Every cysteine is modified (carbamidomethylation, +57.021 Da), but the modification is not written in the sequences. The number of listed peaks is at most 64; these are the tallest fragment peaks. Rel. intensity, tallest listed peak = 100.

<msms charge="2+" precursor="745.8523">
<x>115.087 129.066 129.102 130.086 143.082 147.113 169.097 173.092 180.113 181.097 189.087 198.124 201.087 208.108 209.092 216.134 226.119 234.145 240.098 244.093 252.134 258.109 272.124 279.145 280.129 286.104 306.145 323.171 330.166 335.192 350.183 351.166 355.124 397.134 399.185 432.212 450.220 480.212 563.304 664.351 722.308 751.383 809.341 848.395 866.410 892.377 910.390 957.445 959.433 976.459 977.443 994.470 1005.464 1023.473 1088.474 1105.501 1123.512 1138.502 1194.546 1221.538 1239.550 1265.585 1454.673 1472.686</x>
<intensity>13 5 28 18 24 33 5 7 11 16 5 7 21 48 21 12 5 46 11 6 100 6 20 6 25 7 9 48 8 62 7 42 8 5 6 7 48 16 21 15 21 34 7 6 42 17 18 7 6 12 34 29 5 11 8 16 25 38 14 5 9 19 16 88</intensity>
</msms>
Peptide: QPAAEQDSTLDTSK
Confidence: 99%
Lower-ranked matches: n/a
Modified residues: none | Formula: C60H99N17O27 | Monoisotopic mass: 1489.6896 Da | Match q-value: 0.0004 | Neutral mass: 1489.690 Da | Residues the ladder does not order: Q1-P2
Identified fragments: 115.087 -> internal-AA-CO | 129.102 -> y1-H2O | 130.086 -> y1-NH3 | 143.082 -> internal-AA | 147.113 -> y1 | 169.097 -> internal-PA | 173.092 -> internal-AE-CO | 189.087 -> internal-ST | 198.124 -> a2 | 201.087 -> internal-AE | 208.108 -> b2-H2O | 209.092 -> b2-NH3 | 216.134 -> y2-H2O | 226.119 -> b2 | 234.145 -> y2 | 240.098 -> internal-EQ-H2O | 244.093 -> internal-QD | 258.109 -> internal-EQ | 272.124 -> internal-AAE | 279.145 -> b3-H2O | 280.129 -> b3-NH3 | 330.166 -> internal-TLD | 335.192 -> y3 | 350.183 -> b4-H2O | 351.166 -> b4-NH3 | 432.212 -> y4-H2O | 450.220 -> y4 | 480.212 -> b5-NH3 | 563.304 -> y5 | 664.351 -> y6 | 722.308 -> b7-H2O | 751.383 -> y7 | 809.341 -> b8-H2O | 848.395 -> y8-H2O | 866.410 -> y8 | 910.390 -> b9-H2O | 976.459 -> y9-H2O | 977.443 -> y9-NH3 | 994.470 -> y9 | 1023.473 -> b10-H2O | 1105.501 -> y10-H2O | 1123.512 -> y10 | 1138.502 -> b11-H2O | 1194.546 -> y11 | 1239.550 -> b12-H2O | 1265.585 -> y12

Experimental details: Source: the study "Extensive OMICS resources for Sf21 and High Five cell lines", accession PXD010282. The study covers Spodoptera frugiperda and Trichoplusia ni. Sample conditions: strain: Sf21; material: cells; extract: tryptic peptides, high pH reversed-phase prefractionated; method: MaxQuant Andromeda peak list, HCD FTMS. The proteins had been digested by trypsin. These are deconvoluted peaks, so an ion of higher charge, the precursor included, can appear at its 1+ m/z.